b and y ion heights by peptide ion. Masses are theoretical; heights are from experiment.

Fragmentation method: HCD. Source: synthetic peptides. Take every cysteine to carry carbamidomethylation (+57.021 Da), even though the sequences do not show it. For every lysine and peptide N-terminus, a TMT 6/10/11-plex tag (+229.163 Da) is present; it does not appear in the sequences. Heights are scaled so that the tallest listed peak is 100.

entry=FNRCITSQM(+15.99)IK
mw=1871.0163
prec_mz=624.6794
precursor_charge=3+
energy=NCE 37
M/Z & norm. int. & Ion \\
245.184 & 4 & y2++ \\
318.701 & 4 & y3++ \\
324.195 & 30 & b3++ \\
376.276 & 100 & y1 \\
377.239 & 15 & b1 \\
404.210 & 15 & b4++ \\
460.752 & 11 & b5++ \\
489.360 & 67 & y2 \\
491.282 & 6 & b2 \\
511.276 & 18 & b6++ \\
554.792 & 21 & b7++ \\
618.821 & 59 & b8++ \\
636.395 & 18 & y3 \\
692.339 & 16 & b9++ \\
748.400 & 9 & y10++ \\
748.881 & 7 & b10++ \\
764.454 & 4 & y4 \\
952.534 & 6 & y6 \\
1021.545 & 7 & b6 \\
1108.577 & 9 & b7 \\
1236.636 & 13 & b8 \\
1495.792 & 12 & y10 \\
1496.755 & 10 & b10 \\

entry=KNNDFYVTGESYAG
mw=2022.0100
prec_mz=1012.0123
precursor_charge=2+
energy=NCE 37
M/Z & norm. int. & Ion \\
147.076 & 7 & y2 \\
310.140 & 7 & y3 \\
587.428 & 22 & b1 \\
670.374 & 100 & b7++ \\
701.471 & 7 & b2 \\
720.898 & 33 & b8++ \\
749.409 & 30 & b9++ \\
813.930 & 33 & b10++ \\
815.514 & 7 & b3 \\
857.446 & 11 & b11++ \\
930.541 & 78 & b4 \\
1077.609 & 33 & b5 \\
1240.673 & 33 & b6 \\
1339.741 & 15 & b7 \\

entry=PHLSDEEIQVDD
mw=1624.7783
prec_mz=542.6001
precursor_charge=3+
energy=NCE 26
M/Z & norm. int. & Ion \\
134.045 & 15 & y1 \\
249.072 & 30 & y2 \\
348.140 & 4 & y3 \\
390.216 & 2 & b5++ \\
454.737 & 2 & b6++ \\
519.259 & 22 & b7++ \\
575.801 & 41 & b8++ \\
639.830 & 100 & b9++ \\
689.364 & 26 & b10++ \\
746.878 & 19 & b11++ \\
1037.510 & 2 & b7 \\
1150.594 & 2 & b8 \\

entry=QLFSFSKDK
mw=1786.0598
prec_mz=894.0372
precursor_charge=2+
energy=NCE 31
M/Z & norm. int. & Ion \\
358.229 & 48 & b1 \\
376.276 & 100 & y1 \\
468.300 & 2 & y4++ \\
471.313 & 42 & b2 \\
491.303 & 11 & y2 \\
541.834 & 2 & y5++ \\
585.350 & 7 & y6++ \\
618.381 & 30 & b3 \\
648.889 & 7 & b7++ \\
658.884 & 5 & y7++ \\
705.413 & 18 & b4 \\
706.403 & 67 & b8++ \\
715.426 & 30 & y8++ \\
848.561 & 7 & y3 \\
852.482 & 9 & b5 \\
935.593 & 20 & y4 \\
939.514 & 7 & b6 \\
1082.661 & 17 & y5 \\
1169.693 & 42 & y6 \\
1296.772 & 7 & b7 \\
1316.761 & 42 & y7 \\
1411.799 & 86 & b8 \\
1429.846 & 46 & y8 \\

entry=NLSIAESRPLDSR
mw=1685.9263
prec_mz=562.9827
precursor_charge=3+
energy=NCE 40
M/Z & norm. int. & Ion \\
175.119 & 24 & y1 \\
262.151 & 100 & y2 \\
294.161 & 2 & y5++ \\
344.213 & 12 & b1 \\
377.178 & 2 & y3 \\
415.728 & 9 & y7++ \\
457.297 & 12 & b2 \\
490.262 & 2 & y4 \\
544.329 & 25 & b3 \\
550.817 & 6 & b8++ \\
587.315 & 19 & y5 \\
599.343 & 1 & b9++ \\
615.826 & 1 & y11++ \\
655.885 & 2 & b10++ \\
657.413 & 12 & b4 \\
672.367 & 2 & y12++ \\
713.399 & 25 & b11++ \\
728.450 & 12 & b5 \\
743.416 & 1 & y6 \\
756.915 & 2 & b12++ \\
857.493 & 9 & b6 \\
944.525 & 3 & b7 \\

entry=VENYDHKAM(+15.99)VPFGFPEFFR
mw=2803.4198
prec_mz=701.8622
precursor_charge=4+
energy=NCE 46
M/Z & norm. int. & Ion \\
175.119 & 35 & y1 \\
322.187 & 8 & y2 \\
329.239 & 21 & b1 \\
348.179 & 5 & y5++ \\
448.915 & 62 & b7+++ \\
458.281 & 34 & b2 \\
469.256 & 33 & y3 \\
472.594 & 42 & b8+++ \\
494.240 & 44 & b6++ \\
521.606 & 11 & b9+++ \\
572.324 & 46 & b3 \\
598.298 & 19 & y4 \\
672.869 & 15 & b7++ \\
695.351 & 44 & y5 \\
708.388 & 22 & b8++ \\
735.387 & 12 & b4 \\
736.383 & 6 & b15+++ \\
781.906 & 4 & b9++ \\
842.420 & 5 & y6 \\
850.414 & 100 & b5 \\
899.441 & 25 & y7 \\
987.473 & 4 & b6 \\
1046.509 & 12 & y8 \\
1143.562 & 20 & y9 \\

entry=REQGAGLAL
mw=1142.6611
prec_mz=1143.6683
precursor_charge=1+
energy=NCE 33
M/Z & norm. int. & Ion \\
386.271 & 100 & b1 \\
515.314 & 65 & b2 \\
643.372 & 33 & b3 \\
700.394 & 19 & b4 \\
771.431 & 20 & b5 \\
828.453 & 24 & b6 \\
941.537 & 22 & b7 \\
1012.574 & 70 & b8 \\

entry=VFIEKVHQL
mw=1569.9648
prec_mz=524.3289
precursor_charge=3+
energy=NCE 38
M/Z & norm. int. & Ion \\
132.102 & 3 & y1 \\
260.160 & 6 & y2 \\
329.239 & 10 & b1 \\
397.219 & 8 & y3 \\
476.307 & 11 & b2 \\
538.349 & 86 & b5++ \\
587.884 & 100 & b6++ \\
589.391 & 7 & b3 \\
656.413 & 31 & b7++ \\
718.434 & 5 & b4 \\